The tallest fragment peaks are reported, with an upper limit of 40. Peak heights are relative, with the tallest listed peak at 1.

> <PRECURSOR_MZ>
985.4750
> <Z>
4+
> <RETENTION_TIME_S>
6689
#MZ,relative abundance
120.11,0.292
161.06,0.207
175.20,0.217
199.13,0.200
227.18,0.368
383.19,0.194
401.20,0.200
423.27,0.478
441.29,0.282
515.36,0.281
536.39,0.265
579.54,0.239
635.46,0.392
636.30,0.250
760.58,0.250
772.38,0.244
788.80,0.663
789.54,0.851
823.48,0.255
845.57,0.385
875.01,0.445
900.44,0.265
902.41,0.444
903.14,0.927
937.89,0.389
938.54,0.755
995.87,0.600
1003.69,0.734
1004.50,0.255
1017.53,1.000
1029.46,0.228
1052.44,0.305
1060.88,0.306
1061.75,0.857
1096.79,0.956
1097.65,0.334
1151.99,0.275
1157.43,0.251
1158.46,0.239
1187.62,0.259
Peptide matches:
1. LPLGDEFQEQLESNFADMANIGGRPGGAITAGC(+57.02)FLSR - 0.90
Modified residues: carbamidomethylation on C33
Elemental formula: C170H264N48O56S2
Monoisotopic mass: 3937.8727 Da
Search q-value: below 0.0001
Measured neutral mass: 3937.871 Da
Order not shown by the fragments: L1-F7, L11-F15, I21-G22, G23-S36
What each peak is: immonium F at 120.11; y1+ at 175.20; b9++ at 515.36; b10++ at 579.54; y15++ at 760.58; b7+ at 772.38; y17++ at 845.57; b8+ at 900.44; y18++ at 902.41; y19++ at 937.89; y20++ at 1003.69; b9+ at 1029.46; y21++ at 1060.88; y22++ at 1096.79; b10+ at 1157.43

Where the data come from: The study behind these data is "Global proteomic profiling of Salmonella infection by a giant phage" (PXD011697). Sample source (organism): Salmonella phage SPN3US. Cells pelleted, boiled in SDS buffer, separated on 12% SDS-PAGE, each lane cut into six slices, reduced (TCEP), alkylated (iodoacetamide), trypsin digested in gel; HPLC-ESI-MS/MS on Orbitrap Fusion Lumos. Sample conditions: material: cells; medium: M9CA medium with glucose. Protease used: trypsin. Instrument of acquisition: Orbitrap Fusion Lumos. The fragment scans are low resolution (about ±0.5 m/z).